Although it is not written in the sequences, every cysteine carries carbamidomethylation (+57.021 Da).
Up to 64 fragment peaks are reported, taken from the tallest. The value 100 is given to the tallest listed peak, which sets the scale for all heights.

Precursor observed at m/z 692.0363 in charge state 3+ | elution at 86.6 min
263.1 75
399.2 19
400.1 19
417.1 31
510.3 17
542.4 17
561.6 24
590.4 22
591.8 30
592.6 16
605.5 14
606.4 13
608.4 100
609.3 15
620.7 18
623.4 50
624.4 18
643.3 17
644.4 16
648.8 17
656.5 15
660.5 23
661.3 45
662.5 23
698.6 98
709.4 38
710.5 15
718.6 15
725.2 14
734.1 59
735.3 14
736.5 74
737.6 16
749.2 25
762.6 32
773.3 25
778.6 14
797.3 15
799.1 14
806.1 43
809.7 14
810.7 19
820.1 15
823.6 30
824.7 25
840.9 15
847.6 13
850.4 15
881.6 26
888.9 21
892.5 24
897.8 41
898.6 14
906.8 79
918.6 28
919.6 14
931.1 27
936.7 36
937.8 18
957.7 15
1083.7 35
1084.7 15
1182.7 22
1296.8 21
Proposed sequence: GPNGLAILSLFVNVAGSSNPF (99%)
Molecular formula: C95H148N24O28; Precursor error: -1.2 ppm; Share of listed intensity explained: 59%; Precursor neutral mass: 2073.087 Da; Termini: one end was not made by the enzyme; Residues the ladder does not order: G1-A6, S18-N19, P20-F21
Labelled peaks:
y2	263.1
b6	510.3
b11(2+)	542.4
y6-H2O	590.4
y6	608.4
y6+i	609.3
b7	623.4
b7+i	624.4
b14(2+)	698.6
b15-H2O(2+)	725.2
b15(2+)	734.1
b8	736.5
b8+i	737.6
b16(2+)	762.6
y8	778.6
b17(2+)	806.1
b9	823.6
y9	892.5
b19-H2O(2+)	897.8
b19(2+)	906.8
b10-H2O	918.6
b10-H2O+i	919.6
b10	936.7
b10+i	937.8
b11	1083.7
b11+i	1084.7
b12	1182.7
b13	1296.8

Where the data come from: The study's record names Mus musculus and Rattus norvegicus. The proteins were cleaved with trypsin. Fragmentation used: CID. MS2 resolution: low (0.5 m/z tolerance).